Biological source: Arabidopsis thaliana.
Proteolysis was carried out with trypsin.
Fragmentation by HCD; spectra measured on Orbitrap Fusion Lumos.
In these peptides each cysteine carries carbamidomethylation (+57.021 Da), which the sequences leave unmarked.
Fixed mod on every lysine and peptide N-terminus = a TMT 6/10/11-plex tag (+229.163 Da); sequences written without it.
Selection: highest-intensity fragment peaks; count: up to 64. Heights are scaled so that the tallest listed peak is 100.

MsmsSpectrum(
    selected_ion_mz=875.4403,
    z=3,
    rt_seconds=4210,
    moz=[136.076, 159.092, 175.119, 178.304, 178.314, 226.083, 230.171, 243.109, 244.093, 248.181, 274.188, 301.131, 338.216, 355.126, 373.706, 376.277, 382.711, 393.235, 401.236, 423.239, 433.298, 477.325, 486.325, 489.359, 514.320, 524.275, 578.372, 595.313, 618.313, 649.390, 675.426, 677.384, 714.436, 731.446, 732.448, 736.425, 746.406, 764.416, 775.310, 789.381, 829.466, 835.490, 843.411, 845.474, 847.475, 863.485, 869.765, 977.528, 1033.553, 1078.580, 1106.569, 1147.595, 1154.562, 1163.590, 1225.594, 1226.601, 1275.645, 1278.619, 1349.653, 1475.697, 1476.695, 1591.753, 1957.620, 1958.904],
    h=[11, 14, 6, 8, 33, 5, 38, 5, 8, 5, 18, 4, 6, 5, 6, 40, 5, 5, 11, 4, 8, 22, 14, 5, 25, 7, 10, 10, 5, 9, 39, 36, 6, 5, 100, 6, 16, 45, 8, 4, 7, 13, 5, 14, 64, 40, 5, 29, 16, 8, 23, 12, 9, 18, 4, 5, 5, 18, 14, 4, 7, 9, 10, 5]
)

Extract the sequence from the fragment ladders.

Neutral mass 2623.299 Da (precursor m/z 875.4403, 3+).

Starting from water plus a proton (19.018), the y series reads from the C-terminus:
y1 376.277: +357.259 = K(+229.16)
y2 477.325: +101.048 = T
y3 578.372: +101.047 = T
y4 675.426: +97.054 = P
y5 732.448: +57.022 = G
y6 847.475: +115.027 = D
y7 1033.553: +186.078 = W
y8 1147.595: +114.042 = N
y9 1275.645: +128.050 = Q
Step from the final y ion to the whole peptide (MH+): 1348.66 = unidentified residues

Stepping through the b ions from the N-terminus, beginning from a proton (1.007):
b2 401.236: +400.229 = a gap that may be G + N, after taking off the terminal +229.16 (this step gives no order)
b3 514.320: +113.084 = L/I
b4 677.384: +163.064 = Y
b5 764.416: +87.032 = S
b6 863.485: +99.069 = V
b7 977.528: +114.043 = N
b8 1106.569: +129.041 = E
b9 1163.590: +57.021 = G
b10 1278.619: +115.029 = possibly D
b11 1349.653: +71.034 = A
b13 1591.753: +242.100 = a gap that may be N + Q (this step gives no order)

Reading, N- to C-terminus: [gap 400.229]LYSVNEG[gap 115.029]AQNWDGPTTK (unresolved stretches are given as masses). Each L may be isoleucine.

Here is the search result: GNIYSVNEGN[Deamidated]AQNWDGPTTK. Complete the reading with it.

400.229 = [TMT6plex]-GN (calculated 400.227)
115.029 = N[Deamidated] (calculated 115.027)
The whole peptide comes to 2623.292 Da, against 2623.299 measured.

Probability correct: 99%
Ions assigned:
136.076 imm(Y)
159.092 imm(W)
226.083 int(NE-H2O)
230.171 intact tag
243.109 int(QN)
244.093 int(NE)
301.131 int(NW)
338.216 y4^2
376.277 y1
401.236 b2
477.325 y2
486.325 a3
514.320 b3
578.372 y3
649.390 a4
675.426 y4
677.384 b4
714.436 y5-H2O
732.448 y5
736.425 a5
746.406 b5-H2O
764.416 b5
829.466 y6-H2O
835.490 a6
845.474 b6-H2O
847.475 y6
863.485 b6
869.765 p-NH3^3
977.528 b7
1033.553 y7
1078.580 a8
1106.569 b8
1147.595 y8
1163.590 b9
1275.645 y9
1278.619 b10
1349.653 b11
1591.753 b13